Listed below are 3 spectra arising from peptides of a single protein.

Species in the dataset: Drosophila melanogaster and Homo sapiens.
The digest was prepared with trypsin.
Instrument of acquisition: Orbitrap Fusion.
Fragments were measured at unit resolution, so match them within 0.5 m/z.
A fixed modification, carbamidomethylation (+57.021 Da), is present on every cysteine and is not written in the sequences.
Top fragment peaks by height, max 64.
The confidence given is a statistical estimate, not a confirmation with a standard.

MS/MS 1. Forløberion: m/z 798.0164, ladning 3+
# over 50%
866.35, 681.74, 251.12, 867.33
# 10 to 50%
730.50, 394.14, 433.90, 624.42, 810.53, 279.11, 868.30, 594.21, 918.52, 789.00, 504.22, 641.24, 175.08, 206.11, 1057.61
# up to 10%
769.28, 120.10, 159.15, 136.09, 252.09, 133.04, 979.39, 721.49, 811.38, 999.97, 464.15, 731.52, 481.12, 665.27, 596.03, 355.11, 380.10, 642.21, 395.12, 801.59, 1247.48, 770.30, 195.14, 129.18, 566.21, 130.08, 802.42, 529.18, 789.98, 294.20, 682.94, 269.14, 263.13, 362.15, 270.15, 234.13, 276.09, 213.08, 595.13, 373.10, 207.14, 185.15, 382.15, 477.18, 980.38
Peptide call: MFDYTDCPDGPNLPGAHSIER (0.99)
Marked peaks:
y1+	175.08
y4+	504.22
y5+	641.24
y7+	769.28
y8+	866.35
y8++	433.90
y12+	1247.48
y12++	624.42
y13++	681.74
y14++	730.50
y15++	810.53
y17++	918.52
y18++	999.97
y19++	1057.61
b2+	279.11
b3+	394.14
a2+	251.12
a4+	529.18
Imm-F	120.10
Imm-Y	136.09
b3+ 13C	395.12
y7+ 13C	770.30
y8+ 13C	867.33

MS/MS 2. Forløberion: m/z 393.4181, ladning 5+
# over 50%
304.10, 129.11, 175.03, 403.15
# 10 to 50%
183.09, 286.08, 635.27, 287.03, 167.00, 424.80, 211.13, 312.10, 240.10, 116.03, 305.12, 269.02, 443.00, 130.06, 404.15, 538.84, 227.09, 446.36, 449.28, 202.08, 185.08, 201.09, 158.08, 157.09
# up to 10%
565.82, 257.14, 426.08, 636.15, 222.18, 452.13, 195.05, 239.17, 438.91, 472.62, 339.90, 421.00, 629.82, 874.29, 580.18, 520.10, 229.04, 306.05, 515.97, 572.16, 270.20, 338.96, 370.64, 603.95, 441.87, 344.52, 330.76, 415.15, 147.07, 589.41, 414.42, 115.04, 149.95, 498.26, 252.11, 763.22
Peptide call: KKPITHADKPSEEVVER (0.99)
Marked peaks:
y1+	175.03
y2+	304.10
y3+	403.15
y3++	202.08
y8++	472.62
y11++	629.82
b2+	257.14
b2++	129.11
b8++	446.36
y1-H2O+	157.09
y1-NH3+	158.08
y2-H2O+	286.08
b2-H2O+	239.17
b2-NH3+	240.10
b4-H2O+	449.28
a2+	229.04
y3+ 13C	404.15

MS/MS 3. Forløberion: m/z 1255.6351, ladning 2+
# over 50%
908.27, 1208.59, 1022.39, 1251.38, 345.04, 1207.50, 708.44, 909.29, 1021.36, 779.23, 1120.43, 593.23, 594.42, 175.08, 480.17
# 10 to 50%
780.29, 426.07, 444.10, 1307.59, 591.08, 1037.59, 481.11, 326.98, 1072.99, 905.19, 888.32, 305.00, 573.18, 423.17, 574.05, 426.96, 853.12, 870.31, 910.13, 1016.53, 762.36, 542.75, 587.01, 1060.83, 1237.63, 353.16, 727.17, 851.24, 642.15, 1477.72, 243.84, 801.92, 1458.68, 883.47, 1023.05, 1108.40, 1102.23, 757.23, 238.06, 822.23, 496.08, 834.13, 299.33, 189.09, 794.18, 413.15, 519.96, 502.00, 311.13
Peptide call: STSSVESNLEGLVSVLEADLGTFR (0.99)
Marked peaks:
y1+	175.08
y3+	423.17
y4+	480.17
y5+	593.23
y7+	779.23
y8+	908.27
y9+	1021.36
y10+	1120.43
y11+	1207.50
b2+	189.09
b6+	591.08
b9+	905.19
y2-NH3+	305.00
y14-H2O+	1458.68
b4-H2O+	345.04
b5-H2O+	444.10
b6-H2O+	573.18
b9-NH3+	888.32
y7+ 13C	780.29

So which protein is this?
Nuclear cap-binding protein subunit 1 (Cbp80, Q7K4N3, Drosophila melanogaster).

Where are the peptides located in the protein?
STSSVESNLEGLVSVLEADLGTFR (45-68), MFDYTDCPDGPNLPGAHSIER (294-314), KKPITHADKPSEEVVER (688-704).

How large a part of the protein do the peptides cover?
A total of 62 of 800 residues (8%).